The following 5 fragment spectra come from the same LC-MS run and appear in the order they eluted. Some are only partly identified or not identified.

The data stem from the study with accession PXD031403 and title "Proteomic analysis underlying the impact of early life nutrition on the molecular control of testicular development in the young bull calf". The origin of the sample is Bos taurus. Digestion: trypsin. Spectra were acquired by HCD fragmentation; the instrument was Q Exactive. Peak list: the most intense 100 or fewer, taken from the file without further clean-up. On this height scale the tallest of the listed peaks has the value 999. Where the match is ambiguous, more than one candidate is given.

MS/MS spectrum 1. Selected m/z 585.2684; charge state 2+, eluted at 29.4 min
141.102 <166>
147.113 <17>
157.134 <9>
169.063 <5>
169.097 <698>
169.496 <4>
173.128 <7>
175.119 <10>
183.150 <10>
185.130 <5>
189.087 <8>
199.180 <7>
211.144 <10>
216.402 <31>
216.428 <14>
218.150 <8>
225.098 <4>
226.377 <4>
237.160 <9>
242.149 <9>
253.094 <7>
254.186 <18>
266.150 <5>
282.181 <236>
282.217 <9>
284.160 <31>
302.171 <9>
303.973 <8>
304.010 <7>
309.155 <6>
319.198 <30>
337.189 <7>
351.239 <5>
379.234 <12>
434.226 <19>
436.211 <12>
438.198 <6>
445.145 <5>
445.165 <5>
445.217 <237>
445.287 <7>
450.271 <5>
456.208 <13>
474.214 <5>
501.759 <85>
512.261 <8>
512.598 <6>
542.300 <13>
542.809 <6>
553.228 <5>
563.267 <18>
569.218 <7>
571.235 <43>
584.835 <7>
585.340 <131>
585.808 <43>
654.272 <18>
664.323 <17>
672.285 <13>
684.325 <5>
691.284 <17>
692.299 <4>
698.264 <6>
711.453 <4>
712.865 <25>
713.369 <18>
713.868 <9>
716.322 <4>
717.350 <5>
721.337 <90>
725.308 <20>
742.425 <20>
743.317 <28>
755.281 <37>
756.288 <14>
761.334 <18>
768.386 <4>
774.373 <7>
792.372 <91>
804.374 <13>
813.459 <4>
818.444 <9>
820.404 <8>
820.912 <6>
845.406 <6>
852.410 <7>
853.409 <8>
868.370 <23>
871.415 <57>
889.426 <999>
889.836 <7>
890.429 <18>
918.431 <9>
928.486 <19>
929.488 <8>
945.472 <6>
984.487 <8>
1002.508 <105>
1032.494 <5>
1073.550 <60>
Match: STIIGESM(ox)C(cam)R
Confidence in the match: about even
Interpreted peaks: y1 (175.119); b2 (189.087); b3-H2O (284.160); b3 (302.171); y4 (569.218); y6-CH4SO (691.284); y5 (698.264); y6 (755.281); y6 isotope (756.288); y7 (868.370)

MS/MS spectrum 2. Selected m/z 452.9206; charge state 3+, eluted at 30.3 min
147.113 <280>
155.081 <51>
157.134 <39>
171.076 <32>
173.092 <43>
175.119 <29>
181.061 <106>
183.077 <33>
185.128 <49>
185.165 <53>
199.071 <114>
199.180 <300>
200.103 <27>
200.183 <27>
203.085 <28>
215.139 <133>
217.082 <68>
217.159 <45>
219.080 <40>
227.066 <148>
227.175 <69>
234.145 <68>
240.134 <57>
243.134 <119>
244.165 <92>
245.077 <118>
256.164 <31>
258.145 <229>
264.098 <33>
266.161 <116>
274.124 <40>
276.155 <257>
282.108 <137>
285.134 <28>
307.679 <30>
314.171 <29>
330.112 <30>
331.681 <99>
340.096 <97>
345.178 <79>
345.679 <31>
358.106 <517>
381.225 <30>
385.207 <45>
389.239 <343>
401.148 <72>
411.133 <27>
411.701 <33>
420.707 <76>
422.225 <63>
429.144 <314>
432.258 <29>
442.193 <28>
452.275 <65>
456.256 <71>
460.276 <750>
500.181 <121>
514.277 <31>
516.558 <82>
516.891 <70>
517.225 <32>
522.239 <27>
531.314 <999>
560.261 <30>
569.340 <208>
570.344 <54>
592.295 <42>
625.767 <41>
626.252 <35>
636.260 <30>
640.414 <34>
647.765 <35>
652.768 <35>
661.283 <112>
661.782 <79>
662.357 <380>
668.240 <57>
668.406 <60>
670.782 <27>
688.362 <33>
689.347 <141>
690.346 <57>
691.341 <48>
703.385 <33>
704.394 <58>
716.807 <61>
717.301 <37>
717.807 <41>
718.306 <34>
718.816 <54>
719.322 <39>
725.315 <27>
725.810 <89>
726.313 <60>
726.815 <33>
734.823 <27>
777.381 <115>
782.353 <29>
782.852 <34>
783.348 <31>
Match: VRAELVPSQETK
Confidence in the match: highly likely
Mass error: -0.7 ppm
Explained intensity: 11%
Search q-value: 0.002
Interpreted peaks: y1 (147.113); y6²⁺ (345.178); y6²⁺ isotope (345.679); b4 (456.256); b5 (569.340); b5 isotope (570.344); y5 (592.295); a6 (640.414); b6 (668.406); y6 (689.347); y6 isotope (690.346)
Apparently also in the isolation window: EDMAALEK (2+), giving b2 (245.077); y2 (276.155); y3 (389.239); y4 (460.276); y5 (531.314); y6 (662.357); y7 (777.381)

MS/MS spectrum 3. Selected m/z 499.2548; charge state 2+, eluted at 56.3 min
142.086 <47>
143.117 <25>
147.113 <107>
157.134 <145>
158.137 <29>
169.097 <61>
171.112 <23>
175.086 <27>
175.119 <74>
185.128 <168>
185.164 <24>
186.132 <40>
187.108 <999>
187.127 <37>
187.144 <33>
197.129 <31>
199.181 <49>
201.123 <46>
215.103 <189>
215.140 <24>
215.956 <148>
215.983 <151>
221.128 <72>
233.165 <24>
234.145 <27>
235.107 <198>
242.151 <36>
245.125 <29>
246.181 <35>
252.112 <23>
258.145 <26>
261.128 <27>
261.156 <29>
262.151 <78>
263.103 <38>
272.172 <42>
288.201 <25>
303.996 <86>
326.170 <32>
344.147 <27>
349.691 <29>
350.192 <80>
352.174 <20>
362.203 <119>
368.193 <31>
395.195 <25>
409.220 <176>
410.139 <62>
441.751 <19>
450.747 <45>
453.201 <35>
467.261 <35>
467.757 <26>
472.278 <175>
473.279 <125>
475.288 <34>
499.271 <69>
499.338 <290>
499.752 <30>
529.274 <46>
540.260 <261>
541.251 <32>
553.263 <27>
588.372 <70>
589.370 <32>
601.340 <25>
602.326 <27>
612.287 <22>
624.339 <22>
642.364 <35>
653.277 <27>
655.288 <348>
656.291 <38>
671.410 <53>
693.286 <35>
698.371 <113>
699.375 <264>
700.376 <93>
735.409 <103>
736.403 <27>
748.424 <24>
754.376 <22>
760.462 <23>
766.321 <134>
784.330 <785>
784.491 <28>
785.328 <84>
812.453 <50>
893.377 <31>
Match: DFM(ox)LITNK
Confidence in the match: highly likely
Mass error: +0.0 ppm
Explained intensity: 11%
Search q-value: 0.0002
Interpreted peaks: y1 (147.113); a2 (235.107); y2 (261.156); b2 (263.103); y3 (362.203); b3 (410.139); y4 (475.288); y5 (588.372); y5 isotope (589.370); y6-CH4SO (671.410); y6 (735.409)

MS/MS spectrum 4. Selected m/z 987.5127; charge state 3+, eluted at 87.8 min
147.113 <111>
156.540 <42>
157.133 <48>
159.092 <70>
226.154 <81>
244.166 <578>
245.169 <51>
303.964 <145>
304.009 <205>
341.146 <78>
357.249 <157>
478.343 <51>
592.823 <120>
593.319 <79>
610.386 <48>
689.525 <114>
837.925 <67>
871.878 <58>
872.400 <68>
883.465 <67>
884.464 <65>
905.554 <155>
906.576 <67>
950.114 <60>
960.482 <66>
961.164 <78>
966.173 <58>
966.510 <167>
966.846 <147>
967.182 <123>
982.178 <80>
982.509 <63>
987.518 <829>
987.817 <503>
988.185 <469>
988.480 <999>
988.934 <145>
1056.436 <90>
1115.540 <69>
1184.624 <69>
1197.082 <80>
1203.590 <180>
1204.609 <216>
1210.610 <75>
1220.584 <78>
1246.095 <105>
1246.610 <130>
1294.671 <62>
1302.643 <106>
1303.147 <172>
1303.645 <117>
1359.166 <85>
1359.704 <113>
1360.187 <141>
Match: ALDQNM(ox)EHTPVVFEDVTLHQAVILPK
Confidence in the match: highly likely
Mass error: +1.7 ppm
Explained intensity: 29%
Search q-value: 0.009
Interpreted peaks: y1 (147.113); a2 (157.133); y2-H2O (226.154); y2 (244.166); y2 isotope (245.169); y3 (357.249); b15²⁺ (871.878); y8 (905.554); p-CH4SO³⁺ (966.173); p-CH4SO³⁺ isotope (966.510); p-CH4SO³⁺ 2nd isotope (966.846); p-CH4SO³⁺ 3rd isotope (967.182); b9 (1056.436); b22²⁺ (1246.095); b23²⁺ (1302.643); b23²⁺ isotope (1303.147); b23²⁺ 2nd isotope (1303.645); b24²⁺ (1359.166)

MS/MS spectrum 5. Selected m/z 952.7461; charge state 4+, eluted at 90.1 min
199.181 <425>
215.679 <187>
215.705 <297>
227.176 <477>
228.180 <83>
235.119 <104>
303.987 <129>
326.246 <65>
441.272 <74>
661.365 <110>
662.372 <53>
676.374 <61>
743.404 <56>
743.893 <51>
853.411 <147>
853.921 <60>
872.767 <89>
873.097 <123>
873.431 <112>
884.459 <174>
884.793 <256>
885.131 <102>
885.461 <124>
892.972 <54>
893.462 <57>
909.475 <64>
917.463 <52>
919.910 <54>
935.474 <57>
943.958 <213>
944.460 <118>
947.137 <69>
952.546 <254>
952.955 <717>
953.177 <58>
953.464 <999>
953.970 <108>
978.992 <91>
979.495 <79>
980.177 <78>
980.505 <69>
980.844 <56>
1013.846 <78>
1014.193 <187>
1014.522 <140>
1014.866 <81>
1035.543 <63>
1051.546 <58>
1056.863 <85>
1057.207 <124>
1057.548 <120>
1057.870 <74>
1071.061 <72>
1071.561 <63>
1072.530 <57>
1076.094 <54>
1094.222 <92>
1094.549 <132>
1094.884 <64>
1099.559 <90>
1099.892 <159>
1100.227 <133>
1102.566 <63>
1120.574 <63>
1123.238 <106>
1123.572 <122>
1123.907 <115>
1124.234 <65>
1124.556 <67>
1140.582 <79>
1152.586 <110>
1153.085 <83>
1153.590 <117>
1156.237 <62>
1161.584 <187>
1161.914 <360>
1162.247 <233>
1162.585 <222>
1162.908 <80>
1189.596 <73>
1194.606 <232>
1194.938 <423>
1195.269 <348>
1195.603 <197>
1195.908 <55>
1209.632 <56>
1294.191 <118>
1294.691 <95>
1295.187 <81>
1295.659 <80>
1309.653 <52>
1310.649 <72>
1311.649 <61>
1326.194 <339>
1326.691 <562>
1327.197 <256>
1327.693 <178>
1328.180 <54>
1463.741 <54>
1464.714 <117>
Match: ILVDAQETTSVPHIYAIGDVAEGRPELTPTAIM(ox)AGR
Confidence in the match: highly likely
Mass error: +1.1 ppm
Explained intensity: 57%
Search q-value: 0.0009
Interpreted peaks: a2 (199.181); b2 (227.176); b2 isotope (228.180); int PH (235.119); b3 (326.246); b4 (441.272); y14²⁺ (743.404); b14-H2O²⁺ (743.893); y25³⁺ (884.459); y25³⁺ isotope (884.793); y25³⁺ 2nd isotope (885.131); y25³⁺ 3rd isotope (885.461); y17²⁺ (892.972); y19²⁺ (978.992); y19²⁺ isotope (979.495); y28³⁺ (980.177); y28³⁺ isotope (980.505); y28³⁺ 2nd isotope (980.844); y29³⁺ (1013.846); y20²⁺ (1035.543); y30³⁺ (1056.863); y30³⁺ isotope (1057.207); y30³⁺ 2nd isotope (1057.548); y21²⁺ (1071.061); y21²⁺ isotope (1071.561); y31³⁺ (1099.559); y31³⁺ isotope (1099.892); y31³⁺ 2nd isotope (1100.227); y32³⁺ (1123.238); y32³⁺ isotope (1123.572); y32³⁺ 2nd isotope (1123.907); y32³⁺ 3rd isotope (1124.234); b11-NH3 (1140.582); y22²⁺ (1152.586); y22²⁺ isotope (1153.085); y22²⁺ 2nd isotope (1153.590); y33³⁺ (1161.584); y33³⁺ isotope (1161.914); y33³⁺ 2nd isotope (1162.247); y33³⁺ 3rd isotope (1162.585); y34³⁺ (1194.606); y34³⁺ isotope (1194.938); y34³⁺ 2nd isotope (1195.269); y34³⁺ 3rd isotope (1195.603); y25-CH4SO²⁺ (1294.191); y25-CH4SO²⁺ isotope (1294.691); y25-CH4SO²⁺ 2nd isotope (1295.187); y25²⁺ (1326.194); y25²⁺ isotope (1326.691); y25²⁺ 2nd isotope (1327.197); y25²⁺ 3rd isotope (1327.693)